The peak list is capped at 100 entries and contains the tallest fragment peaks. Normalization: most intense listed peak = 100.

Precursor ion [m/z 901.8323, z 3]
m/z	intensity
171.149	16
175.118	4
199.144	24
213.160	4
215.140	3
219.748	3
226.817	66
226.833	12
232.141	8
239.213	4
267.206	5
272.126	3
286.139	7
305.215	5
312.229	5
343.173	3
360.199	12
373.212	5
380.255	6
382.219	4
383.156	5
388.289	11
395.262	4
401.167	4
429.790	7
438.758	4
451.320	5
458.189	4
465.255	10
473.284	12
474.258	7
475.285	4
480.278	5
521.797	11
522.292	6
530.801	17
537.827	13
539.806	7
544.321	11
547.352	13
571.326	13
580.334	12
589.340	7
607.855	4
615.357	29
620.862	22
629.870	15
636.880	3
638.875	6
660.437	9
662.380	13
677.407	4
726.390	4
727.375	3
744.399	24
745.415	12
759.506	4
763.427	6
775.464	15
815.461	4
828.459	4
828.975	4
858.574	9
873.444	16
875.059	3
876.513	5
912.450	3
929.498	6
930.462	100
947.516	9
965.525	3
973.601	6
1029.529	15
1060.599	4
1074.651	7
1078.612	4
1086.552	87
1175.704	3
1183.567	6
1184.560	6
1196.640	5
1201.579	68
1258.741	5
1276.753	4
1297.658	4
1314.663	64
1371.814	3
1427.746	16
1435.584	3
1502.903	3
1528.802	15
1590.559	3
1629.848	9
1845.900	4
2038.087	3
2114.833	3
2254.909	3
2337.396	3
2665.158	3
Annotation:
| m/z | ion |
|---|---|
| 930.46 | y9 |
| 1086.55 | y11 |
| 1201.58 | y12 |
| 1314.66 | y13 |
| 615.36 | y6 |
| 199.14 | b2 |
| 744.40 | y7 |
| 1427.75 | y14 |
| 873.44 | y8 |
| 171.15 | a2 |
| 1029.53 | y10 |
| 1528.80 | y15 |
| 629.87 | b9-H2O++ |
| 775.46 | internal-INK(tmtpro)D |
| 547.35 | internal-NK(tmtpro) |
| 537.83 | b7++ |
| 662.38 | internal-NK(tmtpro)D |
| 473.28 | y4 |
| 360.20 | y3 |
| 544.32 | y5 |
| 1629.85 | y16 |
| 858.57 | b5 |
| 660.44 | internal-INK(tmtpro) |
| 232.14 | y2 |
| 286.14 | internal-IDG |
| 429.79 | b5++ |
| 1074.65 | b7 |
| 638.88 | b9++ |
| 973.60 | b6 |
| 1184.56 | y12-NH3 |
| 1183.57 | y12-H2O |
| 763.43 | internal-NK(tmtpro)DT |
| 312.23 | b3 |
| 1258.74 | b9-H2O |
| 305.22 | intact tag |
| 1196.64 | y20++ |
| 175.12 | y1 |
| 759.51 | internal-VINK(tmtpro) |
| 401.17 | internal-EEAA |
| 213.16 | internal-VI |
| 1276.75 | b9 |
| 828.98 | b13-H2O++ |
| 1845.90 | y18 |
| 726.39 | y7-H2O |
| 343.17 | y3-NH3 |
| 272.13 | internal-DGV |
| 727.38 | y7-NH3 |
| 1175.70 | b8 |
| 1371.81 | b10-H2O |
| 912.45 | y9-H2O |
| 1502.90 | b11 |
| 215.14 | internal-TI |
Assignment: VVINK(tmtpro)DTTTIIDGVGEEAAIQGR (0.99)
Modified residues: a TMTpro tag on K5
Chemical formula: C110[13C]7H200N30[15N]2O40
Explained intensity: 68%
Backbone bonds with an ion: 20 of 22
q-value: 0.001
Order not fixed by the main ion series: N4-K5

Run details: The sample was digested using trypsin. Spectra from Orbitrap Fusion Lumos.